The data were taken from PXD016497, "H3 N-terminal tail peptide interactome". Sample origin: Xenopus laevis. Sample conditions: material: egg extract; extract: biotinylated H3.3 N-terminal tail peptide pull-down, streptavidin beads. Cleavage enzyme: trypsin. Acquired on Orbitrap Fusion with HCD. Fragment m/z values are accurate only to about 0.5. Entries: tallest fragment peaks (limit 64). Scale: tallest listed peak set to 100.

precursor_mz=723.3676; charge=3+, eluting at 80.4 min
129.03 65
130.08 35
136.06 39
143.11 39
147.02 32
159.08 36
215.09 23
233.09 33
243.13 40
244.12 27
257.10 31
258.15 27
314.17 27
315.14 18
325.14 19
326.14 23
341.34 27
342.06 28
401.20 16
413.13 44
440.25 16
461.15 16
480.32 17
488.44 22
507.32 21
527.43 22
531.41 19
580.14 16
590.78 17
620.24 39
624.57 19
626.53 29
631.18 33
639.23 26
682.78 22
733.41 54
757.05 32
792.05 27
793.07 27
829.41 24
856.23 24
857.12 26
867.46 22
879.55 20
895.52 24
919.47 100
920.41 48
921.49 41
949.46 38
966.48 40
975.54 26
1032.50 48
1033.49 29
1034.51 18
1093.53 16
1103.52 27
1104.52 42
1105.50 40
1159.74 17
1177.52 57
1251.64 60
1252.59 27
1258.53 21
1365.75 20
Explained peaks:
147.02 → y1 +K
631.18 → y5
975.54 → y8 +TQD
488.44 → y8++
1104.52 → y9 +E
1251.64 → y10 +F
626.53 → y10++
682.78 → y11++ +I
792.05 → y13++ +AF
143.11 → b2 +AA
257.10 → b3 +N
129.03 → y1-H2O
326.14 → b4-H2O
440.25 → b5-NH3
1252.59 → y10 isotope
Ranking: {"AANSLEAFIFETQDKLDQK": "99%"}
Modified residues: none | Chemical formula: C96H150N24O33 | Theoretical neutral mass: 2167.0797 Da | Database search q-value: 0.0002 | Source protein: Hypoxia up-regulated protein 1 (hyou1.L, A0A1L8FLI2) | Protein positions: 728-746